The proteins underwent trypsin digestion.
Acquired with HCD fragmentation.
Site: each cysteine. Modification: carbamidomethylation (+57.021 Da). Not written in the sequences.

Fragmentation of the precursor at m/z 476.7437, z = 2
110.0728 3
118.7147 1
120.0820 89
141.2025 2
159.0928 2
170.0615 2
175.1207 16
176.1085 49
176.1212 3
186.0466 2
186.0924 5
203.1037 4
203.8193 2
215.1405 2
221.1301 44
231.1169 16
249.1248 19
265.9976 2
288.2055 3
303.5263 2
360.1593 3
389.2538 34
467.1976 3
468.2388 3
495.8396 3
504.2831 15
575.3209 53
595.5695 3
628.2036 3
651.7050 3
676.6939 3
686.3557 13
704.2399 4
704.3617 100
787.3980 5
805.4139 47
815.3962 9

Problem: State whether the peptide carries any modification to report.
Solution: Yes. On the peptide: deamidation on N5.

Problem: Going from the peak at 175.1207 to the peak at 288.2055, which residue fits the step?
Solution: The residue matching the gap of 113.0848 is leucine or isoleucine (L/I), residue mass 113.0841.

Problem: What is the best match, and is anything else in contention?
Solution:
* FTEAN[Deamidated]TLR	near certain, 99%

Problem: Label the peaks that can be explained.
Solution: F immonium = 120.0820; y1 = 175.1207; int. TL = 215.1405; a2 = 221.1301; b2-H2O = 231.1169; b2 = 249.1248; y2 = 288.2055; b3-H2O = 360.1593; y3 = 389.2538; y4 = 504.2831; y5 = 575.3209; y6-H2O = 686.3557; y6 = 704.3617; y7-H2O = 787.3980; y7 = 805.4139

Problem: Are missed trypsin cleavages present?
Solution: No missed sites.

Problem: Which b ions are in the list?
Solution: b2.

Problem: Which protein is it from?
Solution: Zinc finger protein 524 (ZNF524, Q96C55), residues 207 to 214.

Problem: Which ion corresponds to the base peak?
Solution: The peak at m/z 704.3617 belongs to y6, i.e. the last 6 residues (EANTLR), charge 1+.